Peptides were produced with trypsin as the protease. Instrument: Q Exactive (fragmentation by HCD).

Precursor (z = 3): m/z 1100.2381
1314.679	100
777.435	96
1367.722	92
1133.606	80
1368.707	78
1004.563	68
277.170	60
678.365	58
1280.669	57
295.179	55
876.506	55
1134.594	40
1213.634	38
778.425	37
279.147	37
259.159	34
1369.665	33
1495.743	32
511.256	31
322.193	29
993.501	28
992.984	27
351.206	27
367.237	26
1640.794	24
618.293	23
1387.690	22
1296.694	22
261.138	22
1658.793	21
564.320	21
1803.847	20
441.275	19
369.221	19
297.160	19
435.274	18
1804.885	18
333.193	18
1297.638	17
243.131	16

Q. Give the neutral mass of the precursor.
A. Take the m/z, subtract 1.00728, multiply what remains by 3, and you get 3297.692 Da.

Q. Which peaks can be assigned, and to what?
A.
y2 +FR 322.193
y3 +L 435.274
y4 +E 564.320
y5 +N 678.365
y6 +V 777.435
y7 +V 876.506
y8 +Q 1004.563
y9 +E 1133.606
y10 +F 1280.669
y11 +S 1367.722
y12 +Q 1495.743
y17^2 992.984
b11 1213.634
b12 +T 1314.679
y13-H2O 1640.794
b12-H2O 1296.694
b12-NH3 1297.638
int PGTAYQ 618.293

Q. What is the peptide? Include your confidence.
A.
  AFSDLTSQLHITPGTAYQSFEQVVNELFR (99%)

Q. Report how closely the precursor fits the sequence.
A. Expected m/z 1100.2175; deviation +18.7 ppm.

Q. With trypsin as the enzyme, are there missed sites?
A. Missed sites: 0.

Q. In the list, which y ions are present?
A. y2, y3, y4, y5, y6, y7, y8, y9, y10, y11, y12 and y17.

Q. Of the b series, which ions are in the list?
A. b11 and b12.